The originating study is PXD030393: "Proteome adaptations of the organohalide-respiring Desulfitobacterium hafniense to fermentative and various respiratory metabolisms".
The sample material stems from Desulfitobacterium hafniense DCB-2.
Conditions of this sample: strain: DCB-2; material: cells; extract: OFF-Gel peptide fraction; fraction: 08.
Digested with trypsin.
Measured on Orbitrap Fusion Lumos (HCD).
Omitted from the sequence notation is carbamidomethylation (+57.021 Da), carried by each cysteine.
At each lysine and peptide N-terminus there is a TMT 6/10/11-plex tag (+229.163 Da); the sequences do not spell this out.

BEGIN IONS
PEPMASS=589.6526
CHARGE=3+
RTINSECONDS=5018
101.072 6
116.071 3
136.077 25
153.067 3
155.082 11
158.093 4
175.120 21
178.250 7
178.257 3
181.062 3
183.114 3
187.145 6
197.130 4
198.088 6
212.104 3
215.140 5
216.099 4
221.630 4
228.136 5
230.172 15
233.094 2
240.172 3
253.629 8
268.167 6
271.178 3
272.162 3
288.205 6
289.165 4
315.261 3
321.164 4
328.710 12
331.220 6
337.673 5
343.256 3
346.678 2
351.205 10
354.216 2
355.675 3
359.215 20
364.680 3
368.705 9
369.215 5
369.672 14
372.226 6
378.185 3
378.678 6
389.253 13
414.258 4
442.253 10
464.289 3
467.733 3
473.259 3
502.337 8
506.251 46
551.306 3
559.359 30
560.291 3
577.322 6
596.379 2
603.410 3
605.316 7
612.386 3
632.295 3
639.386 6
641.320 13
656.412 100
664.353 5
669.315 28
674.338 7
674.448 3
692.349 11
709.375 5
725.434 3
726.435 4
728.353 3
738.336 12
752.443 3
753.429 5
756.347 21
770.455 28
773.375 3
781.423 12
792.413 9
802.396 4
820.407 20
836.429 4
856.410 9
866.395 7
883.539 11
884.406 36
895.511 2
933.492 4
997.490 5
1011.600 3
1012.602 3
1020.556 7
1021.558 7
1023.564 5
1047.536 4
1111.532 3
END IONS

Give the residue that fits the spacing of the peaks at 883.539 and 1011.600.
The interval measures 128.061 and matches glutamine (Q), residue mass 128.059.

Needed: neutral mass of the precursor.
The neutral mass is 1765.936 Da, from (m/z − 1.00728) × 3.

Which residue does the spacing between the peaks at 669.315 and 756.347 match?
gap=87.032; residue=serine (S); residue mass=87.032

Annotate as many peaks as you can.
y1+ 175.120, y2+ 288.205, y3+ 389.253, y4+ 502.337, y5+ 559.359, y6+ 656.412, y6++ 328.710, y7+ 770.455, y8+ 883.539, y9+ 1011.600, b1+ 359.215, b2+ 506.251, b3+ 669.315, b4+ 756.347, b5+ 884.406, b6+ 997.490, b7+ 1111.532, y1-NH3+ 158.093, y2-NH3+ 271.178, y3-NH3+ 372.226, y6-NH3+ 639.386, y7-H2O+ 752.443, y7-NH3+ 753.429, b2-CH4SO+ 442.253, b3-CH4SO+ 605.316, b4-CH4SO+ 692.349, b4-H2O+ 738.336, b5-CH4SO+ 820.407, b5-H2O+ 866.395, b6-CH4SO+ 933.492, b7-CH4SO+ 1047.536, a1+ 331.220, a3+ 641.320, a4+ 728.353, a5+ 856.410, internal-PG 155.082, internal-IT-CO 187.145, internal-IT-H2O 197.130, internal-SQ-H2O 198.088, internal-NP 212.104, internal-IT 215.140, internal-SQ 216.099, internal-LN 228.136, internal-PGI 268.167, internal-GIT 272.162, internal-PGIT 369.215, imm Q 101.072, imm Y 136.077, tag ion 230.172, y9+ M+1 1012.602

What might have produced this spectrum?
EM[+15.9949]YSQLNPGITIR
ID confidence: very strong
Also possible: none found